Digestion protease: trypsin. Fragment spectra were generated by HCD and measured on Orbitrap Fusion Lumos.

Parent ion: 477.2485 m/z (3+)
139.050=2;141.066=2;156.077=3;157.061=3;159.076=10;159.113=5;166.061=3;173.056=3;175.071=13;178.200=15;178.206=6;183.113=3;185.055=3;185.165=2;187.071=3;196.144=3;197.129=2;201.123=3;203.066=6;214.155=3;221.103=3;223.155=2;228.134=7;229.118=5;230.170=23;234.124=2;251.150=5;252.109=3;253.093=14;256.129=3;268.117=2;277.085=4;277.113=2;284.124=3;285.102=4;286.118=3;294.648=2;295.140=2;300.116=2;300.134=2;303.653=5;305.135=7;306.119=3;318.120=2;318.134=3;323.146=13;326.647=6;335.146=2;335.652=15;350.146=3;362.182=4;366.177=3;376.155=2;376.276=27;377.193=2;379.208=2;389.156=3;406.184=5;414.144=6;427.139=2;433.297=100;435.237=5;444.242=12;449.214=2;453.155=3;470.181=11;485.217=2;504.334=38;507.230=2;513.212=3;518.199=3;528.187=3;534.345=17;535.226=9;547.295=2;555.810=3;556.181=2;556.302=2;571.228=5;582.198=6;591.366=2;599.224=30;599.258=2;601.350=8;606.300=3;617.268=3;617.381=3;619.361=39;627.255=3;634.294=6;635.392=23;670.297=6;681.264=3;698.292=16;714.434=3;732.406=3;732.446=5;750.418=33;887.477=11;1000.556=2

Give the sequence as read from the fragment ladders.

From precursor m/z 477.2485 and charge 3+, the neutral mass comes to 1428.724 Da.

y series, read from the C-terminus, beginning at water plus a proton (19.018):
y1 376.276: +357.258 = K(+229.16)
y2 433.297: +57.021 = G
y3 504.334: +71.037 = A
y4 619.361: +115.027 = D
y5 732.446: +113.085 = L/I
Last y ion to MH+: 697.28 = a stretch of undetermined residues

b ions: N-terminus first, starting mass one proton (1.007):
b? 323.146: +322.139 = a stretch of undetermined residues
b? 470.181: +147.035 = M(+15.99)
b? 599.224: +129.043 = E
b? 698.292: +99.068 = V

That gives [322.139 Da]M[Oxidation]EVLDAGK[TMT6plex]; these steps do not settle the rest. Leu and Ile weigh the same, so both are written L.

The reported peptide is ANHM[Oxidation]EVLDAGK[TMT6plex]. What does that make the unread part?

322.139 Da is ANH, whose residues add up to 322.139.
Whole peptide: calculated 1428.723 Da, measured 1428.724.

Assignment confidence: 99%
Ions assigned: 433.30 (y2), 619.36 (y4), 504.33 (y3), 599.22 (b5), 376.28 (y1), 230.17 (cleaved tag), 698.29 (b6), 323.15 (b3), 470.18 (b4), 159.08 (int. DA-CO), 535.23 (b5-CH4SO), 601.35 (y4-H2O), 305.14 (b3-H2O), 414.14 (int. HM[Oxidation]E), 582.20 (b5-NH3), 634.29 (b6-CH4SO), 670.30 (a6), 229.12 (int. EV), 406.18 (b4-CH4SO), 571.23 (a5), 732.45 (y5), 285.10 (int. HM[Oxidation]), 277.09 (int. M[Oxidation]E), 306.12 (b3-NH3), 513.21 (int. HM[Oxidation]EV), 453.16 (b4-NH3), 187.07 (int. DA), 681.26 (b6-NH3), 528.19 (int. NHM[Oxidation]E), 714.43 (y5-H2O), 201.12 (int. EV-CO), 252.11 (int. NH), 300.12 (b5++), 376.16 (int. M[Oxidation]EV)